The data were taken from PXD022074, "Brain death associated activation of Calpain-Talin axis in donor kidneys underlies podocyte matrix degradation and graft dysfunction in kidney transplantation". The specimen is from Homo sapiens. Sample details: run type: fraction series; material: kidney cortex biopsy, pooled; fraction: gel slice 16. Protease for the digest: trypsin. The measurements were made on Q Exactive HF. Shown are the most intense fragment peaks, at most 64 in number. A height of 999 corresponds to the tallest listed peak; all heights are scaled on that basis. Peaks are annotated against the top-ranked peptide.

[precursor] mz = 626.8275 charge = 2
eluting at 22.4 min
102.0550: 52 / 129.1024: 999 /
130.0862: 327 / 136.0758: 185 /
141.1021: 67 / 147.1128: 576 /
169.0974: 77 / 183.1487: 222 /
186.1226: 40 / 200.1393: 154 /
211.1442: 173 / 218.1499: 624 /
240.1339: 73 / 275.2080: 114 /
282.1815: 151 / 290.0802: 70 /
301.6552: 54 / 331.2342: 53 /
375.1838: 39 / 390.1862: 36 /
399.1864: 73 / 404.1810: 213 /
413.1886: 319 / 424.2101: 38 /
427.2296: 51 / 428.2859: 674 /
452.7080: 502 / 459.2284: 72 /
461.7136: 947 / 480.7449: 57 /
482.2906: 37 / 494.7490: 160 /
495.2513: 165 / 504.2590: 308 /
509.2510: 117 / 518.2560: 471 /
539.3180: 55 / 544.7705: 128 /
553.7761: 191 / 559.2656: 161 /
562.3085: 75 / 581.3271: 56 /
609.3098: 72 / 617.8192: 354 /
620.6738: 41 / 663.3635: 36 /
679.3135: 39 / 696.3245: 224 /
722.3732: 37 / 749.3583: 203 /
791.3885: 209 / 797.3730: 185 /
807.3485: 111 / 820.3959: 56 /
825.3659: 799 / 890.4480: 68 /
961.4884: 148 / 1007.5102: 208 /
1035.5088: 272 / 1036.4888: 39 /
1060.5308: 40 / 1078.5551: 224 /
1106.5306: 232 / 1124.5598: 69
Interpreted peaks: {"y1+": 147.1128, "y2+": 218.1499, "y3+": 331.2342, "y4+": 428.2859, "y8++": 482.2906, "y9++": 562.3085, "b2+": 290.0802, "b4+": 559.2656, "b5+": 696.3245, "b6+": 825.3659, "b6++": 413.1886, "b7++": 461.7136, "b8+": 1035.5088, "b8++": 518.2560, "b9++": 553.7761, "y1-H2O+": 129.1024, "y1-NH3+": 130.0862, "y2-H2O+": 200.1393, "y5-H2O+": 539.3180, "b6-H2O++": 404.1810, "b7-H2O++": 452.7080, "b8-H2O++": 509.2510, "b9-H2O++": 544.7705, "a1+": 102.0550, "a6+": 797.3730, "a8+": 1007.5102, "parent-H2O++": 617.8192, "internal PL-CO": 183.1487, "internal PL": 211.1442, "internal PLA": 282.1815}
Leading candidate: EC[+57.0215]IRHEPLAK, confident, 99%
Modifications: carbamidomethylation on C2 | Calculated mass: 1251.6394 Da | Matched intensity: 74% | Backbone bonds with an ion: 8 of 9 | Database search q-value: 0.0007